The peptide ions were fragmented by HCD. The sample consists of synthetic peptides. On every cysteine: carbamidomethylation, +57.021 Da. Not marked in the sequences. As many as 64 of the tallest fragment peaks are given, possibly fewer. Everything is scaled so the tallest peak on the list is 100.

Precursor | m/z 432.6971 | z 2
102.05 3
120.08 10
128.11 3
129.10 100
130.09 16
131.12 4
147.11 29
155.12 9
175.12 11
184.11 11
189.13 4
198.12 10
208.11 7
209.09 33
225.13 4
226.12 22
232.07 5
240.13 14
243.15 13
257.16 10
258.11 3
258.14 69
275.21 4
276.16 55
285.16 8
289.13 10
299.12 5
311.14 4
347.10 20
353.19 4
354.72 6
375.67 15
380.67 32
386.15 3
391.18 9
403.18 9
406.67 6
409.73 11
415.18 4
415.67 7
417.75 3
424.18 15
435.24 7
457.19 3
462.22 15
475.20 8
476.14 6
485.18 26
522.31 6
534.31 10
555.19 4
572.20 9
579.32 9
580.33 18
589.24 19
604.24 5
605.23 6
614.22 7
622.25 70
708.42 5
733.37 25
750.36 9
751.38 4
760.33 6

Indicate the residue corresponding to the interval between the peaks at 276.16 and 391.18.
With a residue mass of 115.03, aspartate (D) matches the gap of 115.02.

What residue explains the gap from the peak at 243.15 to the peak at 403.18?
The gap amounts to 160.03; the matching residue is cysteine (C) with carbamidomethylation at residue mass 160.03.

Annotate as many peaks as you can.
imm E at 102.05, y(1)-18 at 129.10, y(1)-17 at 130.09, y(1) at 147.11, b(2)-18 at 225.13, b(2)-17 at 226.12, int(CA) at 232.07, b(2) at 243.15, y(2)-18 at 258.14, y(2) at 276.16, int(KC) at 289.13, int(CAD) at 347.10, y(6)^2+ at 375.67, b(3)-17 at 386.15, y(3) at 391.18, b(3) at 403.18, prec-17^2+ at 424.18, b(4)-17 at 457.19, y(4) at 462.22, int(KCAD) at 475.20, int(CADE) at 476.14, b(5) at 589.24, y(5)-18 at 604.24, y(5) at 622.25

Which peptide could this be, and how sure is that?
NKCADEK (confidence 99%)

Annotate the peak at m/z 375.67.
At m/z 375.67: y(6)^2+, corresponding to the last 6 residues (KCADEK), charge 2+.

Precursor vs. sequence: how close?
Calculation gives m/z 432.6976, hence an error of -1.2 ppm.

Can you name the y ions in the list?
y1, y2, y3, y4, y5 and y6.